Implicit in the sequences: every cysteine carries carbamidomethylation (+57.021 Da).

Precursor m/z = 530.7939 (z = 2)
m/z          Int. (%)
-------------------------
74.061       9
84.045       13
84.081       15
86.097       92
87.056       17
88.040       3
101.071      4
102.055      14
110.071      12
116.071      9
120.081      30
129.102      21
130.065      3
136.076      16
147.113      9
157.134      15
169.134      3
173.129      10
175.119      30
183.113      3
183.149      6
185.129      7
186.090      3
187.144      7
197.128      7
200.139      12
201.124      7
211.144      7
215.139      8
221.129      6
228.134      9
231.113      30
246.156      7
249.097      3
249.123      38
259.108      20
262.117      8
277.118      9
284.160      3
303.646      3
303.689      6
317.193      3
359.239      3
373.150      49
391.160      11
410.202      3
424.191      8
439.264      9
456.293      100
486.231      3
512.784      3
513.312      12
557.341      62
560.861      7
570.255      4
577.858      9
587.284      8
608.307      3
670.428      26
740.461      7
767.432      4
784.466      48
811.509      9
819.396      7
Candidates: {"EFNLTPLAR": 0.99}
Modified residues: none
Monoisotopic mass: 1059.5713 Da
Intensity explained: 73%
Backbone bonds with an ion: 7 of 8
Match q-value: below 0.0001
Measured neutral mass: 1059.573 Da
Stretches of unproven order: E1-F2
Matched peaks:
- 175.119: y1
- 246.156: y2
- 359.239: y3
- 456.293: y4
- 557.341: y5
- 670.428: y6
- 784.466: y7
- 277.118: b2
- 391.160: b3
- 439.264: y4-NH3
- 259.108: b2-H2O
- 373.150: b3-H2O
- 486.231: b4-H2O
- 587.284: b5-H2O
- 102.055: a1
- 249.123: a2
- 157.134: int. LA-CO
- 183.149: int. PL-CO
- 185.129: int. LA
- 187.144: int. LT-CO
- 197.128: int. LT-H2O
- 200.139: int. NL-CO
- 211.144: int. PL
- 215.139: int. LT
- 228.134: int. NL
- 262.117: int. FN
- 74.061: imm. T
- 84.045: imm. E-H2O
- 86.097: imm. L/I
- 87.056: imm. N
- 120.081: imm. F

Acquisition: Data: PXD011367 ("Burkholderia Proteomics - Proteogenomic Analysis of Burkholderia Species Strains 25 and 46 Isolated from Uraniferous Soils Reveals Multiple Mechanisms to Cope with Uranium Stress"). Species sampled: Burkholderia sp. H5.7(2011). Sample conditions: strain: SRS-46; genome: SAMN08567954; material: cells; treatment: uranyl nitrate; dose: 1000 µM uranium; time: 1 day; medium: 4 M medium with 0.04% yeast extract. Proteins were cut into peptides with trypsin. The instrument in this experiment was Q Exactive.